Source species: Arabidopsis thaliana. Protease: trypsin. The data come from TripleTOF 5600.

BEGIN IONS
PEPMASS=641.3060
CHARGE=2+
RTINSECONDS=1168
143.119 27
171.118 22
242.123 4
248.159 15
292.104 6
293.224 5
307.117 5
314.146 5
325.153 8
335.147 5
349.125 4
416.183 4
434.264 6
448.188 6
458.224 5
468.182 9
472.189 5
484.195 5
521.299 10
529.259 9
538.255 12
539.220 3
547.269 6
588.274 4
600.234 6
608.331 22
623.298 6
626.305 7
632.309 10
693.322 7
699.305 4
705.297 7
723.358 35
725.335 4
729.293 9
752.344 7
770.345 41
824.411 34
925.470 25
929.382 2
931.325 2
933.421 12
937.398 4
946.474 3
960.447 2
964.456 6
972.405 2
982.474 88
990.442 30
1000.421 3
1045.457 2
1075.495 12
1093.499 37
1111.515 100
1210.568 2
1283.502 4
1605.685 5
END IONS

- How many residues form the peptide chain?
  A total of 13 residues.

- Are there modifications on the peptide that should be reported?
  No reportable modification.

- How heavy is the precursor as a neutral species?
  Result 1280.597 Da; calc: (m/z − 1.00728) × 2.

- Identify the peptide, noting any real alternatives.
  * AVEGTTDSSSVTK (confidence 90%)

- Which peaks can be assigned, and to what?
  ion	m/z
y11	1111.515
y10	982.474
y11-18	1093.499
y7	723.358
y8	824.411
a2	143.119
y9	925.470
y6	608.331
y2	248.159
y5	521.299
prec-18^2	632.309
y10-18	964.456
y4	434.264
b5	458.224
y12	1210.568

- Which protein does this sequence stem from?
  Kinesin-like protein KIN-14A (KIN14A, Q9LX99), residues 616 to 628; number of other genes with the same peptide: 4.